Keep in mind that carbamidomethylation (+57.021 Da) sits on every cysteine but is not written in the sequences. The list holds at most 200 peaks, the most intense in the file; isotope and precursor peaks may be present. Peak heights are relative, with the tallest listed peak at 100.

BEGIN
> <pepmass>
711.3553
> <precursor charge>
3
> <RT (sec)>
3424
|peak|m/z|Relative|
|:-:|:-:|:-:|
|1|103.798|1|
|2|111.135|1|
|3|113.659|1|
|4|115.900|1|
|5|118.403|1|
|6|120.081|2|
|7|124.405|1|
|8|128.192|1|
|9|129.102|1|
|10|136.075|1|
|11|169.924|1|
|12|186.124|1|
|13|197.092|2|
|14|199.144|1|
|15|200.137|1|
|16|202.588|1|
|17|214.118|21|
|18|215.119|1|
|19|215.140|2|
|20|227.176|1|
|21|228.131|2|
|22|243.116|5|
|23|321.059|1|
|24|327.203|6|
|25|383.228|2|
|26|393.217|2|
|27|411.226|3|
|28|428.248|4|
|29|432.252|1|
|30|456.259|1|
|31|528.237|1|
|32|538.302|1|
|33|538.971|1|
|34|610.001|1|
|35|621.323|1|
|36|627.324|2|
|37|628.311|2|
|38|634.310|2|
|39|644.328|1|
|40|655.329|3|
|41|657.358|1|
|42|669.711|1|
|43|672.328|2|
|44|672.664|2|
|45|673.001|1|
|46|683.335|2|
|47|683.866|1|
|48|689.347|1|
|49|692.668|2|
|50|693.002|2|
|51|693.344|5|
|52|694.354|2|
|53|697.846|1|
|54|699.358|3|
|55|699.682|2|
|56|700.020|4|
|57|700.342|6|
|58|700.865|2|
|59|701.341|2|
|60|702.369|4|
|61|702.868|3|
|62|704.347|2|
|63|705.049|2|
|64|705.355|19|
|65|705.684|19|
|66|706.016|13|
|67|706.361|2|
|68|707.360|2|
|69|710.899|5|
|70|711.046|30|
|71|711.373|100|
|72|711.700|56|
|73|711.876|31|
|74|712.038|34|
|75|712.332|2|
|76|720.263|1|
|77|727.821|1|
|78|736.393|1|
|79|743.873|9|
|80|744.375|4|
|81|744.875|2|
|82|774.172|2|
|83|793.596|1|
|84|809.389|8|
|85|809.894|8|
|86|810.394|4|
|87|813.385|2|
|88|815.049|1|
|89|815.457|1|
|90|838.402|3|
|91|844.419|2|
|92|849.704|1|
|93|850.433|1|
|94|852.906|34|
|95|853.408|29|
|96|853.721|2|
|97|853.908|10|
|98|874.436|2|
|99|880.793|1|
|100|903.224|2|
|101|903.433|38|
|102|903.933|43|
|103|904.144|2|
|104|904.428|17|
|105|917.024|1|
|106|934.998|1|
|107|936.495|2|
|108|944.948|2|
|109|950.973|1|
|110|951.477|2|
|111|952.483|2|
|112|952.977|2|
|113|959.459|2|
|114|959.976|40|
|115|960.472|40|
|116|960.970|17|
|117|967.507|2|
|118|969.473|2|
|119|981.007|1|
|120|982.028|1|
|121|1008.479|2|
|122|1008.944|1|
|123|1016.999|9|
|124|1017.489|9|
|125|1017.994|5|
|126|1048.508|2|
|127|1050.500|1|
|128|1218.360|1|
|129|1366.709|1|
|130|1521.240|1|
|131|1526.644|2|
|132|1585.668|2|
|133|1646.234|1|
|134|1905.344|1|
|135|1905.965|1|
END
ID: VNLTSMSGFLLMGFSDERK
How sure: 99%
PTMs: none
Molecular formula: C93H150N24O29S2
Theoretical neutral mass: 2131.0442 Da
Share of listed intensity explained: 51%
Bonds covered: 10 of 18
Observed mass: 2131.044 Da
Ions assigned: 432.252 (y3) | 634.310 (y5) | 838.402 (y7) | 700.342 (y12^2+) | 743.873 (y13^2+) | 809.389 (y14^2+) | 852.906 (y15^2+) | 903.433 (y16^2+) | 959.976 (y17^2+) | 1016.999 (y18^2+) | 214.118 (b2) | 327.203 (b3) | 428.248 (b4) | 129.102 (y1-H2O) | 950.973 (y17-H2O^2+) | 1008.479 (y18-NH3^2+) | 197.092 (b2-NH3) | 411.226 (b4-NH3) | 628.311 (b6-H2O) | 186.124 (a2) | 705.355 (precursor-H2O^3+) | 200.137 (int(NL-CO)) | 215.140 (int(LT)) | 227.176 (int(LL)) | 228.131 (int(NL)) | 120.081 (Imm-F) | 215.119 (b2 iso1) | 705.684 (precursor-H2O^3+ iso1) | 706.016 (precursor-H2O^3+ iso2) | 744.375 (y13^2+ iso1) | 744.875 (y13^2+ iso2) | 809.894 (y14^2+ iso1) | 810.394 (y14^2+ iso2) | 853.408 (y15^2+ iso1) | 853.908 (y15^2+ iso2) | 903.933 (y16^2+ iso1) | 904.428 (y16^2+ iso2) | 951.477 (y17-H2O^2+ iso1) | 960.472 (y17^2+ iso1) | 960.970 (y17^2+ iso2)

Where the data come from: Recorded for this sample: run type: standard. Fragmentation type: HCD. Source: synthetic peptides.